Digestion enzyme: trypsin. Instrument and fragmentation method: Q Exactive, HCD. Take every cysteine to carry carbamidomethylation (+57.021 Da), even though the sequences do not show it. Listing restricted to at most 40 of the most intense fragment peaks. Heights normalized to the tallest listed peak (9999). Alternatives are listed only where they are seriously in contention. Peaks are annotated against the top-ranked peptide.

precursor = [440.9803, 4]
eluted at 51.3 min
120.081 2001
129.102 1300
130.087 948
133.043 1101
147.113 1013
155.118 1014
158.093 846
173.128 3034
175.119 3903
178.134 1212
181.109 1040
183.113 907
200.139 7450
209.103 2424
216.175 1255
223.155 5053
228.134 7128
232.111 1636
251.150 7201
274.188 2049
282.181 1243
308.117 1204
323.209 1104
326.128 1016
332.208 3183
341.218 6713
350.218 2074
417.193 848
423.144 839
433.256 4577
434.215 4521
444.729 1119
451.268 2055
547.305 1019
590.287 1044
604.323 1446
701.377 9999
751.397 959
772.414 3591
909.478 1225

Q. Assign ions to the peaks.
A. 175.119 -> y1 +R; 274.188 -> y2 +V; 434.215 -> y3 +C; 547.305 -> y4 +L; 604.323 -> y5 +G; 701.377 -> y6 +P; 772.414 -> y7 +A; 909.478 -> y8 +H; 251.150 -> b2 +HL; 350.218 -> b3 +V; 451.268 -> b4 +T; 158.093 -> y1-NH3; 417.193 -> y3-NH3; 209.103 -> y3-NH3++; 332.208 -> b3-H2O; 433.256 -> b4-H2O; 223.155 -> a2; 326.128 -> internal GMH; 133.043 -> imm(C(cam))

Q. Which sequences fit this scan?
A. HLVTVNGMHAPGLCVR
P(correct): 99%